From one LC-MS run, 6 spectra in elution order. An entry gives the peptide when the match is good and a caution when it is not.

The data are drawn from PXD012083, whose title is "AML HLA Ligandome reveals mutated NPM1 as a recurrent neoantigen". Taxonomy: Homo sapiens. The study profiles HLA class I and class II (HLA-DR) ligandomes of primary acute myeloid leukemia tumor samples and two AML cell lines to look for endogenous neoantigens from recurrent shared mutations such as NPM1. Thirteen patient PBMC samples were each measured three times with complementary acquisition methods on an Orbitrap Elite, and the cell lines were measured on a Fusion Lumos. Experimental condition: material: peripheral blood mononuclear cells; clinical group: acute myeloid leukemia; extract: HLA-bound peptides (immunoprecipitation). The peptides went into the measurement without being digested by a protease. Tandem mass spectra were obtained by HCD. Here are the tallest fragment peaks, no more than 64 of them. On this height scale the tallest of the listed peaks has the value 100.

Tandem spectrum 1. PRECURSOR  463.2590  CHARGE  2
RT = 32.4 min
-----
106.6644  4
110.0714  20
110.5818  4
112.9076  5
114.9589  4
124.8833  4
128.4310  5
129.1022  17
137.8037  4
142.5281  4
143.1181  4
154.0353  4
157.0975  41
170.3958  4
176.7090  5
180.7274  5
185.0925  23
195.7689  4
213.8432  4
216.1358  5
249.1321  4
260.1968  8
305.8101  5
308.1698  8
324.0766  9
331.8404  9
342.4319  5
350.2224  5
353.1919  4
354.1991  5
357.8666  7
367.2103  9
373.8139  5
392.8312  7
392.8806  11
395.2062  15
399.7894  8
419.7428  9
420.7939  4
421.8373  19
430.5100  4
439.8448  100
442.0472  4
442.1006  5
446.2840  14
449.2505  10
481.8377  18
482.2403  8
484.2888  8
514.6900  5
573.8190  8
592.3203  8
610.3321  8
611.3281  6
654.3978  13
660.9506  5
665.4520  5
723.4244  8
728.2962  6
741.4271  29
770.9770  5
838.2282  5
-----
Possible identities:
* SPSGLHSKL, 90%
Modified residues: none; Share of listed intensity explained: 29%; Taxon: Homo sapiens; Residues whose order the peaks leave open: G4-L5, H6-S7, K8-L9
Fragment matches: 110.0714 -> imm H | 157.0975 -> a2 | 185.0925 -> b2 | 260.1968 -> y2 | 308.1698 -> int GLH | 353.1919 -> int HSK | 395.2062 -> int SGLH | 419.7428 -> y8++ | 484.2888 -> y4 | 654.3978 -> y6 | 741.4271 -> y7

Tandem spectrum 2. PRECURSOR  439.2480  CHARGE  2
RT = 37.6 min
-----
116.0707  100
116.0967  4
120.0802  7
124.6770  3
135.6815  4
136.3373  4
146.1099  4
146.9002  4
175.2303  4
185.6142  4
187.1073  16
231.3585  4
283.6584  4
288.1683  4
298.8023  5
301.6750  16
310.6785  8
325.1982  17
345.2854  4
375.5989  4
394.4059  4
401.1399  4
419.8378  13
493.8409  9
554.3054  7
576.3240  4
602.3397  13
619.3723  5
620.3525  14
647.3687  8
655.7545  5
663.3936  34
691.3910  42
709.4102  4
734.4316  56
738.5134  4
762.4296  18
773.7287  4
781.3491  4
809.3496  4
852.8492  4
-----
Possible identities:
* APRPPTAAP, 90%
Modified residues: none; Share of listed intensity explained: 70%; Taxon: Homo sapiens; Residues whose order the peaks leave open: A1-P2, P4-T6
Fragment matches: 116.0707 -> y1 | 187.1073 -> y2 | 301.6750 -> b6-H2O++ | 310.6785 -> b6++ | 325.1982 -> b3 | 602.3397 -> b6-H2O | 620.3525 -> b6 | 663.3936 -> a7 | 691.3910 -> b7 | 709.4102 -> y7 | 734.4316 -> a8 | 762.4296 -> b8

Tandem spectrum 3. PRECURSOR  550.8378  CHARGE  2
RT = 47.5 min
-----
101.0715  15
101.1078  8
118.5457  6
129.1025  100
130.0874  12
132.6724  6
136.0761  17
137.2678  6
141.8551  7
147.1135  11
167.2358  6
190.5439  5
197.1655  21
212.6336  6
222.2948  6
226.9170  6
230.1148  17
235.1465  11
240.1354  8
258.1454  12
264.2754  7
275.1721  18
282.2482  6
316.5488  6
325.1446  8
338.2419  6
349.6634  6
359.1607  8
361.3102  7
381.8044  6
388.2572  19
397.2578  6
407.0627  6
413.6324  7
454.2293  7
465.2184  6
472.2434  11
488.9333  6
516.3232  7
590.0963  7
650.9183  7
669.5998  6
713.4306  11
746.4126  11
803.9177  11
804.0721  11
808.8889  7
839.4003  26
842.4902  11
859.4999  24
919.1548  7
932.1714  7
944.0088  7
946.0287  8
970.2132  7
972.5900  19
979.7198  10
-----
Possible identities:
* KETLIQQLK, 90%
Modified residues: none; Share of listed intensity explained: 35%; Taxon: Homo sapiens; Residues whose order the peaks leave open: T3-I5, Q7-L8
Fragment matches: 101.0715 -> imm Q | 101.1078 -> a1 | 129.1025 -> y1-H2O | 130.0874 -> y1-NH3 | 147.1135 -> y1 | 240.1354 -> b2-H2O | 258.1454 -> b2 | 388.2572 -> y3 | 516.3232 -> y4 | 713.4306 -> b6 | 972.5900 -> y8

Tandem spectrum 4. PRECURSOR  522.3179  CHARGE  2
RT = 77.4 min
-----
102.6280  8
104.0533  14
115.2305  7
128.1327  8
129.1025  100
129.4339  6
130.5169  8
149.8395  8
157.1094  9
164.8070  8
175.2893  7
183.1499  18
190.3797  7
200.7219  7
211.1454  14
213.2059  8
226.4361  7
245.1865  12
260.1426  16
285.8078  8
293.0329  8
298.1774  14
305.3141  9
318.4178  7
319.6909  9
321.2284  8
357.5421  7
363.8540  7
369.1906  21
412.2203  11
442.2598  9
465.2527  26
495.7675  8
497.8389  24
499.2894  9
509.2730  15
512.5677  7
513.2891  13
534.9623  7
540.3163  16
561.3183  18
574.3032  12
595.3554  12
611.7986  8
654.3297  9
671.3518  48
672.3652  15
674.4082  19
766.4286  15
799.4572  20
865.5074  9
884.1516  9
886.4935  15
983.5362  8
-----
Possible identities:
* KPLSNMKIL, 55%
Fragment matches: 104.0533 -> imm M | 245.1865 -> y2 | 321.2284 -> b3-H2O | 540.3163 -> b5 | 654.3297 -> b6-NH3 | 671.3518 -> b6 | 799.4572 -> b7

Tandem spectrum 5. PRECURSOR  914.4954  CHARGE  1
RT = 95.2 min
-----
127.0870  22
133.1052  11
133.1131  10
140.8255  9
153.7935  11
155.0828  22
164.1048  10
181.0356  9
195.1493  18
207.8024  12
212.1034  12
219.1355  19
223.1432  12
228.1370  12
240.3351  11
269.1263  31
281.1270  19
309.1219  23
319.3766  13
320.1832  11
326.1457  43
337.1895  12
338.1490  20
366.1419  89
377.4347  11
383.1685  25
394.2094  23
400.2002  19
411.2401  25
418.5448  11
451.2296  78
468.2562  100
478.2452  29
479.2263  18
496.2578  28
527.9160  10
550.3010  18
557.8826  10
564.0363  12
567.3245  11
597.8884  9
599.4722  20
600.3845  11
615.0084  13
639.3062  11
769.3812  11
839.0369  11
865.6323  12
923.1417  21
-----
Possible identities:
* GPNGGIVTSL, 95%
Modified residues: none; Share of listed intensity explained: 44%; Taxon: Homo sapiens; Residues whose order the peaks leave open: G1-P2, S9-L10
Fragment matches: 127.0870 -> a2 | 155.0828 -> b2 | 219.1355 -> y2 | 228.1370 -> int GGI | 269.1263 -> b3 | 320.1832 -> y3 | 326.1457 -> b4 | 366.1419 -> b5-NH3 | 383.1685 -> b5 | 468.2562 -> a6 | 478.2452 -> b6-H2O | 479.2263 -> b6-NH3 | 496.2578 -> b6

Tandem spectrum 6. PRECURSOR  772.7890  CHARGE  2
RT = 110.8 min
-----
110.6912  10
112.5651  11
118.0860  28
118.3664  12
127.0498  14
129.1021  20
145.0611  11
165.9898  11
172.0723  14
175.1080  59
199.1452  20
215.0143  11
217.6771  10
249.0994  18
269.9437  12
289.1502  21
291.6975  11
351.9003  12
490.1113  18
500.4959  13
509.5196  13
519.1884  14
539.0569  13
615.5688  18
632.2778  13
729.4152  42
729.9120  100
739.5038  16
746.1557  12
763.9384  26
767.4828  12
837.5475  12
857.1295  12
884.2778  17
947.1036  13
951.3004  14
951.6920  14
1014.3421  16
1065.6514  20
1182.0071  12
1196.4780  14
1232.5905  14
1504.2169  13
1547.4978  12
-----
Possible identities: no peptide assigned